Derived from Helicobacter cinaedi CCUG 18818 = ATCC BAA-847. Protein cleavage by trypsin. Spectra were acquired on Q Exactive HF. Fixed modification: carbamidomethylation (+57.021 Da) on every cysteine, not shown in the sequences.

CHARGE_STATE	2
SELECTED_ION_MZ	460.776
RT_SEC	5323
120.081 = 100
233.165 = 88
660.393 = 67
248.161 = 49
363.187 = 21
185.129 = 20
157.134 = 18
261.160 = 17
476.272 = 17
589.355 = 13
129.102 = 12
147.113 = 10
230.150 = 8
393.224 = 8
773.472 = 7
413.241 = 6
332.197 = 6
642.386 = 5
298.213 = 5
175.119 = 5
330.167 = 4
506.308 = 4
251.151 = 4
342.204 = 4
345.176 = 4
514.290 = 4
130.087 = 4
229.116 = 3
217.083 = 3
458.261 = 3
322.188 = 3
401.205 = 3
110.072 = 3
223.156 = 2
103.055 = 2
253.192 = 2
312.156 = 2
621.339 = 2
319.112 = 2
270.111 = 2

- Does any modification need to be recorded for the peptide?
  Nope.

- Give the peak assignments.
  y1 +K	147.113
y2 +T	248.161
y3 +D	363.187
y4 +L	476.272
y5 +L	589.355
y6 +A	660.393
y7 +I	773.472
b2 +FI	261.160
b3 +A	332.197
y1-18	129.102
y1-17	130.087
y2-18	230.150
y3-18	345.176
y4-18	458.261
y6-18	642.386
y6-17^2	322.188
a2	233.165
int. IA-28	157.134
int. IA	185.129
int. DT	217.083
int. LD	229.116
int. IAL	298.213
int. LDT-18	312.156
int. LDT	330.167
int. LLD	342.204
int. ALLD	413.241
immonium F	120.081

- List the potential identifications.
  FIALLDTK
Confidence: 99%

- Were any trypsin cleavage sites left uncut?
  No missed cleavages.

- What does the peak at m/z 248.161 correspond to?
  Assignment for m/z 248.161: y2, i.e. the last 2 residues (TK), charge 1+.

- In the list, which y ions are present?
  y1, y2, y3, y4, y5, y6 and y7.

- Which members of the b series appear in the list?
  b2 and b3.